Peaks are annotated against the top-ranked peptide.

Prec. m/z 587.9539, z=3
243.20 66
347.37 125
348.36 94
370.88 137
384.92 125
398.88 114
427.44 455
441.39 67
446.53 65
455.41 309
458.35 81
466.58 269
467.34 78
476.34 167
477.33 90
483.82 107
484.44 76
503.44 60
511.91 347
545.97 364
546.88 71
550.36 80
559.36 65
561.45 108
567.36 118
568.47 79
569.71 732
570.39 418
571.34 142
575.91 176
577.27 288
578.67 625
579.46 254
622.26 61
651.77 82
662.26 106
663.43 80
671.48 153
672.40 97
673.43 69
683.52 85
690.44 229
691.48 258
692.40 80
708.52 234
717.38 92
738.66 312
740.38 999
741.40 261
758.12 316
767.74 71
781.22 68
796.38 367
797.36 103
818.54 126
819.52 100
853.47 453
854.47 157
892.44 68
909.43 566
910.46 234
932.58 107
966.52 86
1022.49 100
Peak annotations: 347.37 (y3+ +LSK) | 577.27 (y5+ +DD) | 740.38 (y6+ +Y) | 370.88 (y6++) | 853.47 (y7+ +I) | 427.44 (y7++) | 966.52 (y8+ +I) | 483.82 (y8++) | 575.91 (y10++ +AL) | 738.66 (y13++ +GMH) | 796.38 (b7+) | 398.88 (b7++) | 909.43 (b8+ +I) | 455.41 (b8++) | 1022.49 (b9+ +I) | 511.91 (b9++) | 708.52 (b12++ +YDD) | 559.36 (y5-H2O+) | 892.44 (b8-NH3+) | 741.40 (y6+ M+1) | 797.36 (b7+ M+1) | 854.47 (y7+ M+1) | 910.46 (b8+ M+1)
Suggested sequence: (cam)-DNGMHALIIYDDLSK
Match probability: 50%
Close rivals: DNGMH(cam)ALIIYDDLSK, 20%; D(cam)NGMHALIIYDDLSK, 10%; DNGM(cam)HALIIYDDLSK, 5%
Neutral mass: 1760.840 Da

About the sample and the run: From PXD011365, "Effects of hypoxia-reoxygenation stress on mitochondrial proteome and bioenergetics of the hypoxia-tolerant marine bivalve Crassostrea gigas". The sample material stems from Magallana gigas. Proteins were cut into peptides with trypsin. Ions fragmented via CID. The fragment scans are low resolution (about ±0.5 m/z).